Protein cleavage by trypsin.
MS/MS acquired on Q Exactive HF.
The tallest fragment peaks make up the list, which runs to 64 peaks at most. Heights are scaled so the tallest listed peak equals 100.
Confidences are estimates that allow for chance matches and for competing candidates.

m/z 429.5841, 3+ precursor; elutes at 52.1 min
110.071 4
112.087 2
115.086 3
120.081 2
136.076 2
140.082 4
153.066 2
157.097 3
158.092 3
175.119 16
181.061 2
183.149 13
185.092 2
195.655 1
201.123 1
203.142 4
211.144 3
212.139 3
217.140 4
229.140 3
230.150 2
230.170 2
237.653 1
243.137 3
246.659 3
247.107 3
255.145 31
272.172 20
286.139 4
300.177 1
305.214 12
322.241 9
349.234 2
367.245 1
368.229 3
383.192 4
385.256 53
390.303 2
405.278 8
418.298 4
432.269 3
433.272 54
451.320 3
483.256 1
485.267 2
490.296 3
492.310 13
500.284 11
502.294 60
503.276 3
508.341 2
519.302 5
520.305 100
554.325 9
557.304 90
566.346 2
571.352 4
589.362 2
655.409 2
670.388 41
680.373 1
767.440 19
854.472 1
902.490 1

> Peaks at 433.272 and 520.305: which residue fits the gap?
The spacing comes out at 87.033. That corresponds to serine (S), residue mass 87.032.

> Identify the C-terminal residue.
Residue: arginine (R).

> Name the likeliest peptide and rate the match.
{"[+304.2071]-QSPLGDIPR": "very strong"}

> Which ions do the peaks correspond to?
{"imm R-17": 112.087, "internal SP-28": 157.097, "y1-17": 158.092, "y1": 175.119, "internal PL-28": 183.149, "internal SP": 185.092, "internal PL": 211.144, "y2-17": 255.145, "y2": 272.172, "internal LGD": 286.139, "tag ion": 305.214, "y3-18": 367.245, "y3-17": 368.229, "internal PLGD": 383.192, "y3": 385.256, "a1": 405.278, "b1": 433.272, "y4-17": 483.256, "a2": 492.310, "y4": 500.284, "b2-18": 502.294, "b2-17": 503.276, "b2": 520.305, "y5": 557.304, "a3": 589.362, "y6": 670.388, "y7": 767.440, "y8": 854.472, "b6": 902.490}

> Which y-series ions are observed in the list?
y1, y2, y3, y4, y5, y6, y7 and y8.

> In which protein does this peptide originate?
Neurocan core protein (Ncan, P55067), residues 66 to 74.

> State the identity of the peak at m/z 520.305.
Peak at m/z 520.305, assigned b2: the first 2 residues (QS), charge 1+.

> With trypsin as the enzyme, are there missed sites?
None were missed.